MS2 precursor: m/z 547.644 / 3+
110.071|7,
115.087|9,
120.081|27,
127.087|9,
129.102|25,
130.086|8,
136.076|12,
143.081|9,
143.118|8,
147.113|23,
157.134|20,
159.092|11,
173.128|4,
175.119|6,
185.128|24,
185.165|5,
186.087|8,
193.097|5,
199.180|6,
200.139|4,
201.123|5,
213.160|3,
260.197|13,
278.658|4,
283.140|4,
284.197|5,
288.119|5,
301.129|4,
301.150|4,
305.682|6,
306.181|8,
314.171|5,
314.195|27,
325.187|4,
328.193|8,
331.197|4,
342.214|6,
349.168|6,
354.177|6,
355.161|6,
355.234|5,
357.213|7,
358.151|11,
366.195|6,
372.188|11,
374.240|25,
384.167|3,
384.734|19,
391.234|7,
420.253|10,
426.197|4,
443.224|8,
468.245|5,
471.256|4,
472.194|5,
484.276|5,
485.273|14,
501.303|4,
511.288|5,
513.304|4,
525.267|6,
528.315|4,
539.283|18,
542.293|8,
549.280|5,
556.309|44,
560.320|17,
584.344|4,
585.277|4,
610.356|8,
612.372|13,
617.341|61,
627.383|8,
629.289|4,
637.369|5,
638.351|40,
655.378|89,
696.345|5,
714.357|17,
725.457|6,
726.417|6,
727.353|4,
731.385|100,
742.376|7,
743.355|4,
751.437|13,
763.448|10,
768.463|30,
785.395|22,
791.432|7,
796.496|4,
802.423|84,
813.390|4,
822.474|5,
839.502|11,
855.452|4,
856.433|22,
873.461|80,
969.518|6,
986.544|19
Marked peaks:
147.113 → y_1
260.197 → y_2
374.240 → y_3
560.320 → y_4
617.341 → y_5
731.385 → y_6
366.195 → y_6 2+
802.423 → y_7
873.461 → y_8
986.544 → y_9
485.273 → b_4
556.309 → b_5
278.658 → b_5 2+
655.378 → b_6
328.193 → b_6 2+
768.463 → b_7
384.734 → b_7 2+
839.502 → b_8
420.253 → b_8 2+
130.086 → y_1-NH3
357.213 → y_3-NH3
714.357 → y_6-NH3
785.395 → y_7-NH3
856.433 → y_8-NH3
969.518 → y_9-NH3
468.245 → b_4-NH3
539.283 → b_5-NH3
637.369 → b_6-H2O
638.351 → b_6-NH3
751.437 → b_7-NH3
822.474 → b_8-NH3
129.102 → a_1
200.139 → a_2
528.315 → a_5
627.383 → a_6
115.087 → int(AA-CO)
143.081 → int(AA)
157.134 → int(LA-CO)
185.128 → int(LA)
185.165 → int(VL-CO)
186.087 → int(AN)
213.160 → int(VL)
284.197 → int(AVL)
301.129 → int(WN)
355.234 → int(AVLA)
358.151 → int(NGW)
472.194 → int(NGWN)
159.092 → immonium W
Proposed peptides:
1. (+43.01)-LAEKAVLAANGWNLK (70%)
2. LAEK(+43.01)AVLAANGWNLK (30%)
The site of the modification is ambiguous.

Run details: The analysed material came from Homo sapiens. Sample details: clinical group: histologically normal; time: adult; material: adrenal gland; extract: SDS-PAGE gel protein fractionation; method: gel fractionation, LTQ Orbitrap Velos; fraction: 10. Enzymatic digestion was performed using trypsin. Tandem mass spectra were obtained by HCD.